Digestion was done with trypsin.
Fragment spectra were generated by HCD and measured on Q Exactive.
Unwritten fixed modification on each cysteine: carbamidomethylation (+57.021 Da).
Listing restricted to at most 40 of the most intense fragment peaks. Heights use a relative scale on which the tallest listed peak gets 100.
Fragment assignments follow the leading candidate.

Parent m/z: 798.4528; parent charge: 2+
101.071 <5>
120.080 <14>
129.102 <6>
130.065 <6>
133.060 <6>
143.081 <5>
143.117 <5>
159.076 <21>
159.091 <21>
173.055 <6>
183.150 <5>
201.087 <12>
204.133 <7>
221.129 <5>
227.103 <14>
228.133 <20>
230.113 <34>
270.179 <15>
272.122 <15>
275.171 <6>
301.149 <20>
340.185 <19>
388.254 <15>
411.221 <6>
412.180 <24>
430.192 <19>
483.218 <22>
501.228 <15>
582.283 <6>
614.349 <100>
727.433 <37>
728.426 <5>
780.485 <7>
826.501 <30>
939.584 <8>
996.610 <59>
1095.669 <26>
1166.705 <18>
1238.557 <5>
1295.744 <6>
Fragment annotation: 129.102 = y1-H2O, 143.081 = int AA, 159.076 = b2, 201.087 = int AE, 204.133 = y2, 227.103 = int PE, 228.133 = int AVG, 230.113 = b3, 270.179 = int VGL, 272.122 = int AAE, 275.171 = y3, 301.149 = b4, 340.185 = int LPE, 388.254 = y4, 411.221 = int PELA, 412.180 = b5-H2O, 430.192 = b5, 483.218 = b6-H2O, 501.228 = b6, 582.283 = b7-H2O, 614.349 = y6, 727.433 = y7, 826.501 = y8, 939.584 = y9, 996.610 = y10, 1095.669 = y11, 1166.705 = y12, 1295.744 = y13
Call: TGAAEAVGLVLPELAGK
Probability: 99%
Modified residues: none | Calculated monoisotopic mass: 1594.8930 Da | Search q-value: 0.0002 | Measured neutral mass: 1594.891 Da | Order not shown by the fragments: T1-G2, P12-E13, G16-K17